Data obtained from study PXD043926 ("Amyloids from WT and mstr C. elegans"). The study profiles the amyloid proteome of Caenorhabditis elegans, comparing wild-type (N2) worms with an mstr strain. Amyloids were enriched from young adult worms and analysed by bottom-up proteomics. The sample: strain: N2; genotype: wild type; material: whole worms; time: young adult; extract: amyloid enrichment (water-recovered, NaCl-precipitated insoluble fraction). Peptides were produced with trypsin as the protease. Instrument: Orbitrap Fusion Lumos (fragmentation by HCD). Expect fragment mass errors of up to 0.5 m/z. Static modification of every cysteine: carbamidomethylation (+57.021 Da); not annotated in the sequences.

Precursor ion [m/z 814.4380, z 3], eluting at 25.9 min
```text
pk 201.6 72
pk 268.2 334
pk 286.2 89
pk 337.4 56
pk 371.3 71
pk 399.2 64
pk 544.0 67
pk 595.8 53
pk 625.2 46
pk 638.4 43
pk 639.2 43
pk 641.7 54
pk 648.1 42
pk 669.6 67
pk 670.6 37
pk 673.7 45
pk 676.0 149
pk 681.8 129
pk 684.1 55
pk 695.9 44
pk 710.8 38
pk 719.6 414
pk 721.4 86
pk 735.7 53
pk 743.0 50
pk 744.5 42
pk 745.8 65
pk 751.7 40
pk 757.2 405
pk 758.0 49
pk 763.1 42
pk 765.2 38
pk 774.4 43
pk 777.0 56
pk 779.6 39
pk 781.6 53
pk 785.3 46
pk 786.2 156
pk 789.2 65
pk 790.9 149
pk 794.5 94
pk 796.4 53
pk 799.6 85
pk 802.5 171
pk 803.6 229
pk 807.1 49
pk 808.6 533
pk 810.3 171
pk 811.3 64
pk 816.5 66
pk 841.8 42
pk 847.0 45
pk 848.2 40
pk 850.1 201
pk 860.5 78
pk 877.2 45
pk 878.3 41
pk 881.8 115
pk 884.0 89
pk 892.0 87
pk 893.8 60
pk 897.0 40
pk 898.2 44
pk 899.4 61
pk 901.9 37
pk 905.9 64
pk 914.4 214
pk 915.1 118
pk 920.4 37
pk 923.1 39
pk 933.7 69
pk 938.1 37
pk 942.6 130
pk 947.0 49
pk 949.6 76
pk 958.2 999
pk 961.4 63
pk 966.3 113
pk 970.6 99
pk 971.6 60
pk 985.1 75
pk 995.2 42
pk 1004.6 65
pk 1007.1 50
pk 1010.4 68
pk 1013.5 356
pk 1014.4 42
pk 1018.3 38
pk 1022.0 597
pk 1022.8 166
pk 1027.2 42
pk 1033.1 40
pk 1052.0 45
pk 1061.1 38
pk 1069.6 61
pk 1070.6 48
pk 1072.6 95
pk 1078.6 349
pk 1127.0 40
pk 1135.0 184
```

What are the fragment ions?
{"802.5": "y(7)", "721.4": "y(13)++", "786.2": "y(14)++", "850.1": "y(15)++", "914.4": "y(16)++", "958.2": "y(17)++", "1022.0": "y(18)++", "681.8": "y(18)+++", "1078.6": "y(19)++", "1135.0": "y(20)++", "757.2": "y(20)+++", "790.9": "y(21)+++", "286.2": "b(3)", "399.2": "b(4)", "970.6": "y(9)-NH3", "268.2": "b(3)-H2O", "808.6": "p-H2O+++", "971.6": "y(9)-NH3 13C"}

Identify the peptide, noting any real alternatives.
ATLLQSEKEELLVANEAAERAR - very strong

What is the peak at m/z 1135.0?
That peak, m/z 1135.0, is y(20)++: the last 20 residues (LLQSEKEELLVANEAAERAR), charge 2+.